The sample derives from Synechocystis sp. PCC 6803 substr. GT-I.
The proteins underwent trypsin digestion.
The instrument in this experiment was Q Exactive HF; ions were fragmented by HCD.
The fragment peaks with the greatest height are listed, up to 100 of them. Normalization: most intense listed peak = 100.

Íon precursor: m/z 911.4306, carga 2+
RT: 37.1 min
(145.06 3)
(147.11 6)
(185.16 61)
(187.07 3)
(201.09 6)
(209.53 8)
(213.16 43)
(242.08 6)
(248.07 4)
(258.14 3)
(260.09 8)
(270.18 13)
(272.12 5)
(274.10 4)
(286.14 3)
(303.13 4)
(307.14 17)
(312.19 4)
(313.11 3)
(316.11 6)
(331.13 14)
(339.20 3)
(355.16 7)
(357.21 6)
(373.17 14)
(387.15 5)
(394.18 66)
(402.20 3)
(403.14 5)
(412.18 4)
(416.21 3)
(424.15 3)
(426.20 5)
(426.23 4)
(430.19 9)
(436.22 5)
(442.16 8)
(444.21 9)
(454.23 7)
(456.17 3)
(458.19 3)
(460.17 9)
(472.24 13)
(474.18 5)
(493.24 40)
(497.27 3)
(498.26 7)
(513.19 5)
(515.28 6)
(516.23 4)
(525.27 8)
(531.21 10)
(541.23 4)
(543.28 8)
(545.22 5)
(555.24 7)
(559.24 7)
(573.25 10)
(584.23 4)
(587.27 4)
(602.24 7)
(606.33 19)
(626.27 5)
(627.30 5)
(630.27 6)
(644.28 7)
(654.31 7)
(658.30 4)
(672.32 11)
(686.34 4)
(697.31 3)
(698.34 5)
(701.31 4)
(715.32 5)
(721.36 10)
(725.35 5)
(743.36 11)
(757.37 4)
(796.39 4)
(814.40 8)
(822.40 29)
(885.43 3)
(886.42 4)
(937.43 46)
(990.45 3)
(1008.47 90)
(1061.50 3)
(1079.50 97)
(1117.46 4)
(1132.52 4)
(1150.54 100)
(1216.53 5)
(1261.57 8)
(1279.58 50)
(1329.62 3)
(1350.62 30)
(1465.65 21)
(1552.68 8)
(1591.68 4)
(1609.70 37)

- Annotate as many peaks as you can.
    147.11 y1 +K
  307.14 y2 +C(cam)
  394.18 y3 +S
  493.24 y4 +V
  606.33 y5 +I
  721.36 y6 +D
  822.40 y7 +T
  937.43 y8 +D
  1008.47 y9 +A
  1079.50 y10 +A
  1150.54 y11 +A
  1279.58 y12 +E
  1350.62 y13 +A
  1465.65 y14 +D
  1552.68 y15 +S
  1609.70 y16 +G
  213.16 b2 +VL
  270.18 b3 +G
  357.21 b4 +S
  472.24 b5 +D
  543.28 b6 +A
  672.32 b7 +E
  743.36 b8 +A
  814.40 b9 +A
  885.43 b10 +A
  1216.53 b13 +DTD
  1329.62 b14 +I
  990.45 y9-H2O
  1061.50 y10-H2O
  1132.52 y11-H2O
  1261.57 y12-H2O
  1591.68 y16-H2O
  339.20 b4-H2O
  454.23 b5-H2O
  525.27 b6-H2O
  654.31 b7-H2O
  725.35 b8-H2O
  796.39 b9-H2O
  185.16 a2
  515.28 a6
  145.06 int. GS
  187.07 int. DA
  201.09 int. AE
  242.08 int. GSD-H2O
  248.07 int. SC(cam)
  258.14 int. LGS
  260.09 int. GSD
  272.12 int. AEA
  274.10 int. SDA
  316.11 int. DAE
  331.13 int. GSDA
  373.17 int. LGSD
  387.15 int. DAEA
  403.14 int. SDAE

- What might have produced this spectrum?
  {"VLGSDAEAAADTDIVSC(cam)K": "99%"}

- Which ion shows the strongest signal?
  The peak at m/z 1150.54 is the ion y11, which here means the last 11 residues (AAADTDIVSCK), charge 1+.